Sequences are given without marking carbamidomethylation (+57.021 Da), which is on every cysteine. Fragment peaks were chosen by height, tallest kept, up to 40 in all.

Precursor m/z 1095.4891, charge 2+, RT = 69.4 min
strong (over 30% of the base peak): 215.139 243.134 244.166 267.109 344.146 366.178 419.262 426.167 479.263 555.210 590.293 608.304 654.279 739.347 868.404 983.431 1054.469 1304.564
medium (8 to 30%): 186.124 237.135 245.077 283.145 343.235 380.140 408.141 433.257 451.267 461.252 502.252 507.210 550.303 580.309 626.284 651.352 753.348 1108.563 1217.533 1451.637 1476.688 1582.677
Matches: {"EIVHEMFSYADGCTMSGKK": "firm"}
Mods: only the fixed ones; Elemental formula: C93H144N24O31S3; Theoretical neutral mass: 2188.9591 Da; Error: +2.1 ppm; Matched intensity: 64%; Bond coverage: 12 of 18; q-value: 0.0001; From protein: Tyrosine phenol-lyase (tpl, Q8RHM6); Protein's organism: Fusobacterium nucleatum; Measured neutral mass: 2188.964 Da
Fragment matches: int(GK) (186.124) | a2 (215.139) | int(VH) (237.135) | b2 (243.134) | int(HE) (267.109) | int(VHE) (366.178) | y4 (419.262) | a4 (451.267) | b4-H2O (461.252) | b4 (479.263) | y5 (550.303) | a5 (580.309) | b5-H2O (590.293) | b5 (608.304) | y6 (651.352) | b6 (739.347) | y8 (868.404) | y9 (983.431) | y10 (1054.469) | y11 (1217.533) | y12 (1304.564) | y13 (1451.637) | y14 (1582.677)

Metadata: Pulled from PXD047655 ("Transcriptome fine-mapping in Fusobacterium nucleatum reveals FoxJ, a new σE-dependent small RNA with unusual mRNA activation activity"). In terms of species, the sample is from Fusobacterium nucleatum subsp. nucleatum ATCC 23726. Experimental condition: strain: ATCC 23726; material: cells; genome: NZ_CP028109.1. Protease for the digest: trypsin. Instrument: Orbitrap Fusion, HCD.